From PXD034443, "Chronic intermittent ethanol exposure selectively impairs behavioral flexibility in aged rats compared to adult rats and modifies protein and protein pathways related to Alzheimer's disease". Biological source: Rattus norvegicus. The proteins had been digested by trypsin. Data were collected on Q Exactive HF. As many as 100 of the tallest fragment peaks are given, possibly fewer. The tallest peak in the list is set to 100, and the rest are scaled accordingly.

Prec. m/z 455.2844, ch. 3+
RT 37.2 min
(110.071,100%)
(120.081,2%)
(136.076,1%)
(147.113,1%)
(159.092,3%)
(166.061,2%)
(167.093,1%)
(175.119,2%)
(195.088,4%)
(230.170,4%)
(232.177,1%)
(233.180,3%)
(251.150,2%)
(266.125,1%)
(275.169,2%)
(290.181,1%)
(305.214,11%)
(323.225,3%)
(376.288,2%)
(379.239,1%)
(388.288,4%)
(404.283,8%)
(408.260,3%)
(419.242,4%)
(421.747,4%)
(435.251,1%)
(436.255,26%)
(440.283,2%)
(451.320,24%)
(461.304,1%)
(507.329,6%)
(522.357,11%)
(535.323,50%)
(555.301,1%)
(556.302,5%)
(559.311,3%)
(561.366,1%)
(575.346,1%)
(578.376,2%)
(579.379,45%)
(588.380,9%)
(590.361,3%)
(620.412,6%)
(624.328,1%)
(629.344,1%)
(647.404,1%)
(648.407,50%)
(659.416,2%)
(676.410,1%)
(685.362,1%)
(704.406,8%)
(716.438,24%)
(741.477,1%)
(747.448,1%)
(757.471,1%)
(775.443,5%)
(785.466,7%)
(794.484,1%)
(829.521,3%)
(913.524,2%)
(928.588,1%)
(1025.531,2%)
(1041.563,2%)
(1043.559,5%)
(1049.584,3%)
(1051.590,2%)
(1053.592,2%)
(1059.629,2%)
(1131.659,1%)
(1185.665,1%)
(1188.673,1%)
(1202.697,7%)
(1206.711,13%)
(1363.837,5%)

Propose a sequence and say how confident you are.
{"[TMTpro]-MVLHGAK[TMTpro]": "99%"}

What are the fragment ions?
110.071: Imm-H; 535.323: b2; 648.407: b3; 579.379: y3; 436.255: b1; 716.438: y4; 451.320: y1; 522.357: y2; 305.214: cleaved tag; 785.466: b4; 620.412: a3; 507.329: a2; 1363.837: p; 195.088: int HG; 421.747: b5 2+; 408.260: a1; 829.521: y5; 913.524: b6; 251.150: int LH; 266.125: int HGA; 757.471: a4; 167.093: int HG-CO; 928.588: y6; 561.366: y3-H2O

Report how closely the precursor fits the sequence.
Calculated m/z 455.2840 implies an error of +0.8 ppm.

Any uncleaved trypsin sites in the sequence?
No site was missed.